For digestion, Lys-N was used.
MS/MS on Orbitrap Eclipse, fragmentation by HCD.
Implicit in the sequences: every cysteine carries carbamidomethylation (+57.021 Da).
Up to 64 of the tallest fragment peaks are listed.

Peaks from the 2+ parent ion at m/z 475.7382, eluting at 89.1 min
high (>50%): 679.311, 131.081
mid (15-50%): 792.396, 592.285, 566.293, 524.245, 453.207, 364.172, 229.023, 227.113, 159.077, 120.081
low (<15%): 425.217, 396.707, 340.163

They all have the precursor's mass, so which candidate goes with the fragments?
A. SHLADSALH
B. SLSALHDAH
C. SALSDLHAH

Answer: C
Matching the b and y ions to the spectrum gives 1 for A, 2 for B and 8 for C.

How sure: 99%
Annotation: {"131.081": "a2", "159.077": "b2", "227.113": "y2", "340.163": "y6++", "364.172": "y3", "396.707": "y7++", "453.207": "int SDLH", "592.285": "y5", "679.311": "y6", "792.396": "y7"}